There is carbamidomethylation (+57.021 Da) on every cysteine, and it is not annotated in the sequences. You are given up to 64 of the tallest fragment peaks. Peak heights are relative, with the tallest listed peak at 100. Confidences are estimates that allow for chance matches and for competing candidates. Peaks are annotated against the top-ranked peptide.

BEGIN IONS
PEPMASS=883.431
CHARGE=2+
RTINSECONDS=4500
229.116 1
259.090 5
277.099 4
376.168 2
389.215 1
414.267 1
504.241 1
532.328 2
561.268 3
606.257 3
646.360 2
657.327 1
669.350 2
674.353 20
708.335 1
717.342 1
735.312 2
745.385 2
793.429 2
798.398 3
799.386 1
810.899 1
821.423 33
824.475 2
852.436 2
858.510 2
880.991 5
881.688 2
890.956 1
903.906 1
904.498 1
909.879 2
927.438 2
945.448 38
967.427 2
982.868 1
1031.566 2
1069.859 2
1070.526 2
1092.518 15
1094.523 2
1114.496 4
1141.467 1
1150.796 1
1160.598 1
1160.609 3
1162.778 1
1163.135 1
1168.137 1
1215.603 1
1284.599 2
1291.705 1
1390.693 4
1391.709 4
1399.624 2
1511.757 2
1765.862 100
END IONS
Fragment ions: 277.099: y2 +EE; 376.168: y3 +V; 606.257: y5 +TE; 735.312: y6 +E; 945.448: y8 +PI; 1092.518: y9 +F; 389.215: b3 +IFQ; 504.241: b4 +D; 561.268: b5 +G; 674.353: b6 +I; 821.423: b7 +F; 1031.566: b9 +PI; 1160.598: b10 +E; 1390.693: b12 +TE; 259.090: y2-H2O; 927.438: y8-H2O; 657.327: b6-NH3; 646.360: a6; 793.429: a7; 1765.862: parent; 229.116: internal-EV; 669.350: internal-PIETEV
Best match: IFQDGIFPIETEVEE (firm, 99%)
Mods: none | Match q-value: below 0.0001 | Species: Cuniculiplasma divulgatum | Precursor neutral mass: 1764.847 Da | Order not shown by the fragments: I1-Q3, P8-I9, T11-E12

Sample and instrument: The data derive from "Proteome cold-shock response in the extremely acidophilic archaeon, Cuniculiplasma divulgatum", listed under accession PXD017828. Species sampled: Cuniculiplasma divulgatum. Conditions of this sample: strain: S5 (JCM 30642T); material: cells; medium: modified DSMZ medium 88. Digestion was done with trypsin.